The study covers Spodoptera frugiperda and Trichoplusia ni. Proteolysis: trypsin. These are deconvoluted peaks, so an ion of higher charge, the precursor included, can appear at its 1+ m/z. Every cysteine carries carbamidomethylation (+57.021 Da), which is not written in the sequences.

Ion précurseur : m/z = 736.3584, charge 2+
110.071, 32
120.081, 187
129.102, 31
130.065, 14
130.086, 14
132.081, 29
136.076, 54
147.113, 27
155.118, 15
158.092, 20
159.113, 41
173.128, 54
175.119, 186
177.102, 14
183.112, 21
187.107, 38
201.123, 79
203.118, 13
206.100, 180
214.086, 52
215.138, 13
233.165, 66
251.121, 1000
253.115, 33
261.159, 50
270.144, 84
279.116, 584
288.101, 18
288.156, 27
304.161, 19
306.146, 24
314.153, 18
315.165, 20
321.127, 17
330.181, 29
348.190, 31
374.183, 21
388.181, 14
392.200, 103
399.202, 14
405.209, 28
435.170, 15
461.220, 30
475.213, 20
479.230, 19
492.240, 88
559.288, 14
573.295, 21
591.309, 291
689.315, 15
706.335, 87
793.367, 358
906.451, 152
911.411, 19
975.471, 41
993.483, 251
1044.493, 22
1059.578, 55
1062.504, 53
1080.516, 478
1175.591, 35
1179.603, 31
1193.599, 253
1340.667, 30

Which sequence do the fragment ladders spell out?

Precursor m/z 736.3584 at 2+ works out to 1470.702 Da neutral mass.

y-ion series, C-terminus onward, starting at 19.018 (water plus a proton):
y1 175.119: +156.101 = R
y2 304.161: +129.042 = E
y3 405.209: +101.048 = T
y4 492.240: +87.031 = S
y5 591.309: +99.069 = V
y6 706.335: +115.026 = D
y7 793.367: +87.032 = S
y8 906.451: +113.084 = L/I
y9 993.483: +87.032 = S
y10 1080.516: +87.033 = S
y11 1193.599: +113.083 = L/I
y12 1340.667: +147.068 = F
Difference between MH+ and the last y ion: 131.04 = M

Beginning at a proton (1.007), read the b ions from the N-terminus:
b2 279.116: +278.109 = a gap that may be D + Y, or F + M (this step gives no order)
b3 392.200: +113.084 = L/I
b4 479.230: +87.030 = S

matched_peptide = MFLSSISDVSTER; calculated_mass = 1470.702 Da. The steps do not tell L from I, so the letters chosen there are not shown by the ladders.

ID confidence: 99%
Interpreted peaks: 251.121 -> a2 | 279.116 -> b2 | 1080.516 -> y10 | 793.367 -> y7 | 591.309 -> y5 | 1193.599 -> y11 | 993.483 -> y9 | 120.081 -> Imm-F | 175.119 -> y1 | 906.451 -> y8 | 392.200 -> b3 | 492.240 -> y4 | 706.335 -> y6 | 270.144 -> internal-LSS-H2O | 201.123 -> internal-LS | 233.165 -> internal-FL-CO | 173.128 -> internal-LS-CO | 1062.504 -> y10-H2O | 261.159 -> internal-FL | 975.471 -> y9-H2O | 159.113 -> internal-VS-CO | 187.107 -> internal-VS | 1175.591 -> y11-H2O | 348.190 -> internal-FLS | 461.220 -> b4-H2O | 1340.667 -> y12 | 330.181 -> internal-FLS-H2O | 405.209 -> y3 | 288.156 -> internal-LSS | 183.112 -> internal-LS-H2O | 573.295 -> y5-H2O | 475.213 -> y4-NH3 | 158.092 -> y1-NH3 | 479.230 -> b4 | 304.161 -> y2 | 689.315 -> y6-NH3 | 388.181 -> y3-NH3